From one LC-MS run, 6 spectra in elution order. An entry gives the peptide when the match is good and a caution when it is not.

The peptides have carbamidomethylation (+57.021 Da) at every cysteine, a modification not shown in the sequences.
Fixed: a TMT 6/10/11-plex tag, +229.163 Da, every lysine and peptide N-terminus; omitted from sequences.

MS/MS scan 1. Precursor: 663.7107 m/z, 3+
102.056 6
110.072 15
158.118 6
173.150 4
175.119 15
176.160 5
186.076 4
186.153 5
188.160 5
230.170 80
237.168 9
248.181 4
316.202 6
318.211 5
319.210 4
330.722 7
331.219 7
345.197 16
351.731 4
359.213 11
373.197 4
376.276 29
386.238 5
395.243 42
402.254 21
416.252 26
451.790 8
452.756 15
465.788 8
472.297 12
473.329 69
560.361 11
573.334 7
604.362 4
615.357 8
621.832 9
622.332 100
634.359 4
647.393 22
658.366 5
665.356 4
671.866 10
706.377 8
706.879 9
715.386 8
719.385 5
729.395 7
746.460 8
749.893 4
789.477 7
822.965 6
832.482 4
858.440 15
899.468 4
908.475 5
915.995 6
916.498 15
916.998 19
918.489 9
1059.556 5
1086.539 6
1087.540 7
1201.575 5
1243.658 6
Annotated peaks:
376.276 → y1+
473.329 → y2+
237.168 → y2++
560.361 → y3+
647.393 → y4+
746.460 → y5+
1059.556 → y8+
822.965 → y11++
345.197 → b1+
351.731 → b2++
416.252 → b3++
465.788 → b4++
1243.658 → b7+
622.332 → b7++
671.866 → b8++
715.386 → b9++
706.377 → b9-H2O++
749.893 → b10-H2O++
102.056 → E immonium
230.170 → whole tag
706.879 → b9-H2O++ isotope
ID: DKEVTDD(-h2o)VSSPK 40%; DKEVTD(-h2o)DVSSPK 40%; none of these 20%
Protein's organism: Mus musculus

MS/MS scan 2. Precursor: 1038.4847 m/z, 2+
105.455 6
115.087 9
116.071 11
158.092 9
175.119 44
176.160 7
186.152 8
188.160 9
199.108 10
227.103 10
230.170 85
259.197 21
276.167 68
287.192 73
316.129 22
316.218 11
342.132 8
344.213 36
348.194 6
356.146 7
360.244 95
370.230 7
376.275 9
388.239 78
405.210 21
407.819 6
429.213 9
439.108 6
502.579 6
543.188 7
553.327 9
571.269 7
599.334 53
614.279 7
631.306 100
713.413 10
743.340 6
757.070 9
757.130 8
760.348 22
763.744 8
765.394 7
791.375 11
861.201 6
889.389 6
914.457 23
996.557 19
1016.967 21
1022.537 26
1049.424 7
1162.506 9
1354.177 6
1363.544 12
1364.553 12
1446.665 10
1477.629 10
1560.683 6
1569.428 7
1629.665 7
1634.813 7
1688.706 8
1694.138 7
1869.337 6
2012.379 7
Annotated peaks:
175.119 → y1+
276.167 → y2+
405.210 → y3+
631.306 → y5+
760.348 → y6+
889.389 → y7+
1049.424 → y8+
1162.506 → y9+
1477.629 → y11+
287.192 → b1+
388.239 → b2+
599.334 → b4+
914.457 → b6+
158.092 → y1-NH3+
614.279 → y5-NH3+
1363.544 → y10-NH3+
370.230 → b2-H2O+
259.197 → a1+
360.244 → a2+
199.108 → int. TP
227.103 → int. EP
316.129 → int. PW(diox)
356.146 → int. EEP
429.213 → int. PW(diox)L
230.170 → whole tag
1364.553 → y10-NH3+ isotope
ID: GTPNPW(diox)LCEEPEETR 90%
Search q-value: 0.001 | Protein's organism: Mus musculus

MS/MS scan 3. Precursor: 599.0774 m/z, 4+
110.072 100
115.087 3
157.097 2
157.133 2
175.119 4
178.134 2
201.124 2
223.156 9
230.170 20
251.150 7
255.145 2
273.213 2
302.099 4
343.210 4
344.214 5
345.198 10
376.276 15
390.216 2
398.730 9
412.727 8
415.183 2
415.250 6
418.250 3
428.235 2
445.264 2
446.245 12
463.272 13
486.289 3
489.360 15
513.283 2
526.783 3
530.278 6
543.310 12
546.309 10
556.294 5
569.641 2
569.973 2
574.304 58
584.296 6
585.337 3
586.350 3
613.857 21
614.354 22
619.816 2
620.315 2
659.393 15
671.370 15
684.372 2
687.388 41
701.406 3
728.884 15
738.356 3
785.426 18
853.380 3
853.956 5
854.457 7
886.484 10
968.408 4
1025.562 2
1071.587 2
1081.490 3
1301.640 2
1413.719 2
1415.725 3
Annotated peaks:
376.276 → y1+
489.360 → y2+
701.406 → y4+
886.484 → y6+
613.857 → y9++
671.370 → y10++
728.884 → y11++
785.426 → y12++
853.956 → y13++
569.641 → y13+++
345.198 → b1+
446.245 → b2+
574.304 → b3+
687.388 → b4+
412.727 → b5++
526.783 → b7++
584.296 → b8++
619.816 → b9++
684.372 → y4-NH3+
1025.562 → y7-NH3+
513.283 → y7-NH3++
428.235 → b2-H2O+
556.294 → b3-H2O+
418.250 → a2+
546.309 → a3+
659.393 → a4+
223.156 → int. LH-CO
251.150 → int. LH
302.099 → int. DDA
415.183 → int. LDDA
110.072 → H immonium
230.170 → whole tag
569.973 → y13+++ isotope
614.354 → y9++ isotope
620.315 → b9++ isotope
854.457 → y13++ isotope
ID: DTQLHLDDALRGQDD(-h2o)LK 45%; DTQLHLDDALRGQD(-h2o)DLK 45%
Protein's organism: Mus musculus

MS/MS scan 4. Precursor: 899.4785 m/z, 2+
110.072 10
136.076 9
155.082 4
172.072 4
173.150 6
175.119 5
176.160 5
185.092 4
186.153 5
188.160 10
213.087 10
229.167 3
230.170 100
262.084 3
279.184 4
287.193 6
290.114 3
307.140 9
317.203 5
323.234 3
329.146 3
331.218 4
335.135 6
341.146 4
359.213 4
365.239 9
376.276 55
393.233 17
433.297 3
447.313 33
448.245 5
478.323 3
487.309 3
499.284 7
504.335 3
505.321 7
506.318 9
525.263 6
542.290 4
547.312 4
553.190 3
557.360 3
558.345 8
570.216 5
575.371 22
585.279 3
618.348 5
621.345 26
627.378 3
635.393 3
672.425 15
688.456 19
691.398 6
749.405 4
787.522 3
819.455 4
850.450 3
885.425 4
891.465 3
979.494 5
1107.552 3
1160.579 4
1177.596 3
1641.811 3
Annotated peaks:
376.276 → y1+
505.321 → y2+
691.398 → y3+
819.455 → y4+
1177.596 → y7+
393.233 → b1+
506.318 → b2+
621.345 → b3+
749.405 → b4+
850.450 → b5+
979.494 → b6+
1107.552 → b7+
487.309 → y2-H2O+
1160.579 → y7-NH3+
365.239 → a1+
478.323 → a2+
136.076 → Y immonium
230.170 → whole tag
ID: YLDQTEQWEK 99%
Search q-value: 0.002 | Protein's organism: Mus musculus

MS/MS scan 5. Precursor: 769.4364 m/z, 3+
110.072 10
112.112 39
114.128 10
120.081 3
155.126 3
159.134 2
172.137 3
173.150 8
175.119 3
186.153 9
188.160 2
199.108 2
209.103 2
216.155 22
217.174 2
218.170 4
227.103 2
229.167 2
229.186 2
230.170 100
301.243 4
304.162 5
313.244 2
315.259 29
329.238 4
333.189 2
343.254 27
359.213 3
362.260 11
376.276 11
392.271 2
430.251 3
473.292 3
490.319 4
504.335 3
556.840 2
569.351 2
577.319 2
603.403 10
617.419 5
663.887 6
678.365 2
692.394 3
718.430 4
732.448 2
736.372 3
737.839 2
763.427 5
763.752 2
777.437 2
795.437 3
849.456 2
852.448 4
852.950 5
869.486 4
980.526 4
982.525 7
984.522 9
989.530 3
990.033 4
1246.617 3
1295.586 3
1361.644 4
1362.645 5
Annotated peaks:
376.276 → y1+
504.335 → y2+
603.403 → y3+
718.430 → y4+
980.526 → y6+
982.525 → y13++
343.254 → b1+
569.351 → b3+
556.840 → b6++
663.887 → b8++
852.448 → b11++
315.259 → a1+
763.427 → p-H2O+++
763.752 → p-NH3+++
120.081 → F immonium
230.170 → whole tag
852.950 → b11++ isotope
ID: IPEGEKVDFDDVQK 75%; none of these 25%

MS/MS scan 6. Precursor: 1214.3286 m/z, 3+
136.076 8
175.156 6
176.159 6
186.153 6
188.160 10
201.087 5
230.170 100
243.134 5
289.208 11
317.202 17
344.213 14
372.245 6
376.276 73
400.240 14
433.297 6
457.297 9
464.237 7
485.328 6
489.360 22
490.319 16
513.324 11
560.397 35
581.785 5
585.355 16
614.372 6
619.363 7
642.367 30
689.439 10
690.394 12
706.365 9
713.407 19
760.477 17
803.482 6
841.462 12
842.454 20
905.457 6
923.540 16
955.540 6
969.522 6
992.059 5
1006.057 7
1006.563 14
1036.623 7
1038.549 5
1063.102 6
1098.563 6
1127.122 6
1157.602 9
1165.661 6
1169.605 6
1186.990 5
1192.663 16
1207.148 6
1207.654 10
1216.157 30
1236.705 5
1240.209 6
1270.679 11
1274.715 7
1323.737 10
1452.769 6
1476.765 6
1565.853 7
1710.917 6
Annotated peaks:
376.276 → y1+
489.360 → y2+
560.397 → y3+
689.439 → y4+
760.477 → y5+
923.540 → y6+
1036.623 → y7+
1165.661 → y8+
1236.705 → y9+
1323.737 → y10+
1452.769 → y11+
1565.853 → y12+
317.202 → b1+
464.237 → b2+
706.365 → b4+
905.457 → b6+
400.240 → b2-CH4SO+
513.324 → b3-CH4SO+
642.367 → b4-CH4SO+
713.407 → b5-CH4SO+
841.462 → b6-CH4SO+
969.522 → b7-CH4SO+
1098.563 → b8-CH4SO+
1169.605 → b9-CH4SO+
289.208 → a1+
1192.663 → p-CH4SO+++
136.076 → Y immonium
230.170 → whole tag
ID: SM(ox)LEAQQEALEELKLESAELYAEAIK with an M+1 precursor 95%
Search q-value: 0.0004 | Protein's organism: Mus musculus

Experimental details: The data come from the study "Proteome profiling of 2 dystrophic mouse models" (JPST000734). Species sampled: Mus musculus. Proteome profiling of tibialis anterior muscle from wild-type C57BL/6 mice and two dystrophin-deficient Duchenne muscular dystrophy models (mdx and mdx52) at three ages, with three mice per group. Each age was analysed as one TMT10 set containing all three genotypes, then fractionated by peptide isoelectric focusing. Sample conditions: strain: C57BL/6 background; material: tibialis anterior muscle; health: mixed: healthy and Duchenne muscular dystrophy models; multiplexed genotypes: wild type, mdx, mdx52 (3 mice each); fraction: IEF fraction 28. Digest: trypsin. Spectra from Q Exactive, fragmentation method HCD.